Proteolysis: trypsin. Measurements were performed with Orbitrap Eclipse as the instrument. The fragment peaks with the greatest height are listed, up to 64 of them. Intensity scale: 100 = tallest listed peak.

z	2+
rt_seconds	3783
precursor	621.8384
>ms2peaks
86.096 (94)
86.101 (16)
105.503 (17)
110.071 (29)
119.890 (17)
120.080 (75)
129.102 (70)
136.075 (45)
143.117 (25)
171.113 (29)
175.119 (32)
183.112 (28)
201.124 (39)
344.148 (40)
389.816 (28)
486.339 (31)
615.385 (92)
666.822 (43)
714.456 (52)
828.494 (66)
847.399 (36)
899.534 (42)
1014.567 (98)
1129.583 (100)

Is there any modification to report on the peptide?
No, nothing to report.

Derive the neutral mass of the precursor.
From (m/z − 1.00728) × 2 we get 1241.662 Da.

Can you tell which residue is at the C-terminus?
R (arginine).

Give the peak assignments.
y_10 (1129.583), y_9 (1014.567), imm(L/I) (86.096), y_5 (615.385), y_7 (828.494), y_6 (714.456), y_8 (899.534), b_3 (344.148), a_2 (201.124), y_1 (175.119), y_4 (486.339)

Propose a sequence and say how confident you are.
IDDANVEVVLR, probability 99%

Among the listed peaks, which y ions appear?
y1, y4, y5, y6, y7, y8, y9 and y10.